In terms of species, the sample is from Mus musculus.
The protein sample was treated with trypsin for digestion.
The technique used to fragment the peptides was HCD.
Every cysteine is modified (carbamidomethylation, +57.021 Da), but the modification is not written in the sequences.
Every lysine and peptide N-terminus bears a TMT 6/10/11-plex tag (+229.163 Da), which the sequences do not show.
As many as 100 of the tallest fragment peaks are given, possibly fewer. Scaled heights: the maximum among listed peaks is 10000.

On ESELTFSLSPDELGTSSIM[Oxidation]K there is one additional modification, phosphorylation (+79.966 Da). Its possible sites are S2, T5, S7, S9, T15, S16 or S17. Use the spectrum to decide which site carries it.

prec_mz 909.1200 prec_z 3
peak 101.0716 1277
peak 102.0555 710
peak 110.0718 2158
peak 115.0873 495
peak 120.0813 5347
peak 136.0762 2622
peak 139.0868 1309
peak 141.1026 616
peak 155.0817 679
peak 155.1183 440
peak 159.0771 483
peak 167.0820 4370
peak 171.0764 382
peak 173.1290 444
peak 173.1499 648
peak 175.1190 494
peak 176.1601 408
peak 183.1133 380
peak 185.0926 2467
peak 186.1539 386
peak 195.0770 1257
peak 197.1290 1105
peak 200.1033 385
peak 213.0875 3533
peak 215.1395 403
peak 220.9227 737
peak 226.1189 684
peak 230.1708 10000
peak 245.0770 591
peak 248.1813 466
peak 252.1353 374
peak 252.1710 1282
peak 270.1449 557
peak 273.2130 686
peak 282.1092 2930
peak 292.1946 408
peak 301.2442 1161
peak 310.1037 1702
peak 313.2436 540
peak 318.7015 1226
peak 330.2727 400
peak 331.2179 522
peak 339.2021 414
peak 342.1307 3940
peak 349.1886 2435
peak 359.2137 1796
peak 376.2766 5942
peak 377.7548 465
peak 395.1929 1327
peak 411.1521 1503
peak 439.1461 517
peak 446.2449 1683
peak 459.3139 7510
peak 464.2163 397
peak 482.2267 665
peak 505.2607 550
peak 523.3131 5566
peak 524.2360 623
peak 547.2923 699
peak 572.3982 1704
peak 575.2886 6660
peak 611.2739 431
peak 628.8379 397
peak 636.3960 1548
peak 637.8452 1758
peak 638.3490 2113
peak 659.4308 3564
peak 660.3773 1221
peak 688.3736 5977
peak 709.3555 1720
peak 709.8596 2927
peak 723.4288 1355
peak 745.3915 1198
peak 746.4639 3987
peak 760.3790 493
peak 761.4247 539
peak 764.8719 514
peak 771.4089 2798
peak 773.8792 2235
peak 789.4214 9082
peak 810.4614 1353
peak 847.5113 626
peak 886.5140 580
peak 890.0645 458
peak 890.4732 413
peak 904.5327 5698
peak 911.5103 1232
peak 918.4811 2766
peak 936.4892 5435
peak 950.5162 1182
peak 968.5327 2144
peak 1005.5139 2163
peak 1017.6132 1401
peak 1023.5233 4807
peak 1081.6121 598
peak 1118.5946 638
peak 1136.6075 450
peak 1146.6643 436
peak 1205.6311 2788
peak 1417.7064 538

S9 is the site: ESELTFSLS[Phospho]PDELGTSSIM[Oxidation]K. The ion evidence from b7 at 1023.5233 and b8 at 1136.6075 matches a modified S9 and not a modification on S7. The modification must be on S9, not on T5, to fit b5 at 789.4214, b6 at 936.4892 and b7 at 1023.5233. The ions y6 at 911.5103, y7 at 968.5327 and y8 at 1081.6121 fit S9 and not T15.

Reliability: almost certain, 99%
Ions assigned:
y1 +K 376.2766
y2 +M[Oxidation] 523.3131
y3 +I 636.3960
y3 2+ 318.7015
y4 +S 723.4288
y5 +S 810.4614
y6 +T 911.5103
y7 +G 968.5327
y8 +L 1081.6121
b1 +E 359.2137
b2 +S 446.2449
b3 +E 575.2886
b4 +L 688.3736
b5 +T 789.4214
b6 +F 936.4892
b7 +S 1023.5233
b8 +L 1136.6075
y2-CH4SO 459.3139
y3-CH4SO 572.3982
y4-CH4SO 659.4308
y5-CH4SO 746.4639
y6-CH4SO 847.5113
y7-CH4SO 904.5327
y7-H2O 950.5162
y8-CH4SO 1017.6132
y9-CH4SO 1146.6643
b5-H2O 771.4089
b6-H2O 918.4811
b7-H2O 1005.5139
b8-H2O 1118.5946
b9-H3PO4 1205.6311
b11-H3PO4 1417.7064
a1 331.2179
a3 547.2923
a4 660.3773
a5 761.4247
internal GT 159.0771
internal PD-CO 185.0926
internal LT-H2O 197.1290
internal PD 213.0875
internal LT 215.1395
internal DE 245.0770
internal PDE 342.1307
E immonium 102.0555
F immonium 120.0813
whole tag 230.1708